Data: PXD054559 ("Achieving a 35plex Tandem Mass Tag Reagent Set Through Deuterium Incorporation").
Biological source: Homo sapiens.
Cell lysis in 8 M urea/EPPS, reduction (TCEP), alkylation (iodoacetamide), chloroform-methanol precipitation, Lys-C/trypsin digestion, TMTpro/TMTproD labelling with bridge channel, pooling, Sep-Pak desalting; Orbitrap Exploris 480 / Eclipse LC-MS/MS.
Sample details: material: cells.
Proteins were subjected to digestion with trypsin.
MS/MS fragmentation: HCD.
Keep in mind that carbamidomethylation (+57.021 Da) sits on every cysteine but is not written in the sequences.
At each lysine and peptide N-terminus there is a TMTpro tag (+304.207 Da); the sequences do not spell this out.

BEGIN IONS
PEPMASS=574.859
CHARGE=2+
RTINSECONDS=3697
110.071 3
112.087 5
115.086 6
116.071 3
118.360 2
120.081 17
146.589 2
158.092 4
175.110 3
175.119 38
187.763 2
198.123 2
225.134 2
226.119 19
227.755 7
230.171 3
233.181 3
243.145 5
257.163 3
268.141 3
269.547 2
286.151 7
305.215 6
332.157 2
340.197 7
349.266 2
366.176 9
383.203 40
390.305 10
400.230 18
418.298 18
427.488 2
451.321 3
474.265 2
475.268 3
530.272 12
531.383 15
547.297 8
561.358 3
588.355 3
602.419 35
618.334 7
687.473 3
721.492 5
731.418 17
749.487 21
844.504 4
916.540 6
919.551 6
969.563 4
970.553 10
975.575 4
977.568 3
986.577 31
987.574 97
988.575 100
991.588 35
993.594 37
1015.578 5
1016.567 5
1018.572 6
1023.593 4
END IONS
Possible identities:
1. ILAFPQR, 95%
PTMs: only the fixed ones
Monoisotopic mass: 1147.7038 Da
Intensity explained: 38%
Bonds covered: 5 of 6
Source protein: sn-1-specific diacylglycerol lipase ABHD11 (ABHD11, Q8NFV4)
Protein positions: 237-243
Residues the ladder does not order: P5-Q6
Assigned peaks: y3-17 (383.203), y1 (175.119), b3 (602.419), b4 (749.487), y3 (400.230), b1 (418.298), y6 (731.418), immonium F (120.081), b2 (531.383), y4-17 (530.272), a1 (390.305), y4 (547.297), y2-17 (286.151), y5 (618.334), cleaved tag (305.215), immonium R-17 (112.087), a4 (721.492), y1-17 (158.092)